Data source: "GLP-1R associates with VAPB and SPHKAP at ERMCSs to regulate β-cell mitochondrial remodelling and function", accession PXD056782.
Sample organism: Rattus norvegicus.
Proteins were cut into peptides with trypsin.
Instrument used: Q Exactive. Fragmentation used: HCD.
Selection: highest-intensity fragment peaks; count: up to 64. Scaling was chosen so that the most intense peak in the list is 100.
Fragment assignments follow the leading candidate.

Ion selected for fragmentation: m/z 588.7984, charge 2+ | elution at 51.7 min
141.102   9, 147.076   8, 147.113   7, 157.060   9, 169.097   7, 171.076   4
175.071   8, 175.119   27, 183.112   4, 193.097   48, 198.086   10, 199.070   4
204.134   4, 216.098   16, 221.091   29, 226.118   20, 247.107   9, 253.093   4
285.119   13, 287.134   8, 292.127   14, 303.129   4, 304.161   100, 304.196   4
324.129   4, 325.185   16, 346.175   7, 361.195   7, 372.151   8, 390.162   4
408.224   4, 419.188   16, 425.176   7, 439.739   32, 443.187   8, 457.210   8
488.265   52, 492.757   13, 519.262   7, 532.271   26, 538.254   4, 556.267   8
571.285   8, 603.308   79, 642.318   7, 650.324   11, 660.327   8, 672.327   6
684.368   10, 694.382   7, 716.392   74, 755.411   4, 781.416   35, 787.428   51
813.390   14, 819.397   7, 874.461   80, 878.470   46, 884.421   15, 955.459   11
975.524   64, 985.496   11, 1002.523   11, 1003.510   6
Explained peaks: 175.12 [y1 +R] | 304.16 [y2 +E] | 419.19 [y3 +D] | 532.27 [y4 +L] | 603.31 [y5 +A] | 716.39 [y6 +L] | 787.43 [y7 +A] | 874.46 [y8 +S] | 1002.52 [y9 +Q] | 175.07 [b2 +SS] | 303.13 [b3 +Q] | 390.16 [b4 +S] | 287.13 [y2-NH3] | 985.50 [y9-NH3] | 492.76 [y9-H2O 2+] | 157.06 [b2-H2O] | 285.12 [b3-H2O] | 372.15 [b4-H2O] | 443.19 [b5-H2O] | 556.27 [b6-H2O] | 147.08 [a2] | 198.09 [int. SQ-H2O] | 216.10 [int. SQ]
Peptide call: SSQSALALDER (confidence 99%)
Mods: none | Calculated monoisotopic mass: 1175.5782 Da | Intensity explained: 51% | Source protein: Microtubule-associated protein 1B (Map1b, P15205) | Position in protein: 1477-1487 | Organism: Rattus norvegicus | Observed mass: 1175.582 Da | Termini: one end was not made by the enzyme